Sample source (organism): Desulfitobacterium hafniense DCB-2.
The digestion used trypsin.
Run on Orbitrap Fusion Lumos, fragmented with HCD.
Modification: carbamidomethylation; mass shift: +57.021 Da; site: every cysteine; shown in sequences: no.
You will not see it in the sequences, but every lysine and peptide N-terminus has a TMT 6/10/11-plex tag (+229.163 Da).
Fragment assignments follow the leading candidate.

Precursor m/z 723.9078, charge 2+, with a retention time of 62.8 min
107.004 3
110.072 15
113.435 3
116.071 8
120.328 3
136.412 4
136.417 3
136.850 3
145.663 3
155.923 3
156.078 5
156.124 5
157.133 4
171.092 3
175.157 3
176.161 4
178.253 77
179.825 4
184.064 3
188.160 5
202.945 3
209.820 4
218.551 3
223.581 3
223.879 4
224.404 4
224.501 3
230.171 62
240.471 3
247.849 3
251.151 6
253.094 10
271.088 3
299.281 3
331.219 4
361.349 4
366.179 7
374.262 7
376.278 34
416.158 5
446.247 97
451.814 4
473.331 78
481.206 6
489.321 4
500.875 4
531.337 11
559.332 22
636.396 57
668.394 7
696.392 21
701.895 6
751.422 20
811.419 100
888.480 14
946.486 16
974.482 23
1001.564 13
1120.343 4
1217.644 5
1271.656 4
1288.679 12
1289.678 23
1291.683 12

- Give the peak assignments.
  376.278 = y1; 473.331 = y2; 636.396 = y3; 751.422 = y4; 888.480 = y5; 1001.564 = y6; 331.219 = b1; 446.247 = b2; 559.332 = b3; 696.392 = b4; 811.419 = b5; 974.482 = b6; 531.337 = a3; 668.394 = a4; 946.486 = a6; 251.151 = int LH; 253.094 = int HD; 366.179 = int DLH; 416.158 = int HDY; 481.206 = int DLHD; 110.072 = imm H; 230.171 = intact tag

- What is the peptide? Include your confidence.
  TDLHDYPK (0.99)